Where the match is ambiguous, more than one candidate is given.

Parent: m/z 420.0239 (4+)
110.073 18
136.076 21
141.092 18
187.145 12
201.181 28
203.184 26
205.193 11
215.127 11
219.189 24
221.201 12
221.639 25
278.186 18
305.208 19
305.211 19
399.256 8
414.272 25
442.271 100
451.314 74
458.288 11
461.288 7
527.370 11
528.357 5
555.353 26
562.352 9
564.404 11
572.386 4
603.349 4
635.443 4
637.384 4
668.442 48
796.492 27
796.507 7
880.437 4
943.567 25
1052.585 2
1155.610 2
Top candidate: (+304.21)-HILQFVAIK(+304.21)
Posterior probability: 99%
Also possible: none found
Elemental formula: C66[13C]14H133N19[15N]2O17 | Precursor mass error: +3.9 ppm | Backbone bonds with an ion: 8 of 8 | Precursor neutral mass: 1676.066 Da | Residues whose order the peaks leave open: none
Peak labels: 110.073 imm H | 221.639 b1²⁺ | 278.186 b2²⁺ | 305.211 intact tag | 414.272 a1 | 442.271 b1 | 451.314 y1 | 527.370 a2 | 555.353 b2 | 564.404 y2 | 635.443 y3 | 668.442 b3 | 796.492 b4 | 943.567 b5

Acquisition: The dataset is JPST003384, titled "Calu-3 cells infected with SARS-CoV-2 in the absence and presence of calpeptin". This sample is of Homo sapiens origin. Sample details: strain: Calu-3; material: cells. Protease: trypsin. Measurements were performed with TripleTOF 5600 as the instrument.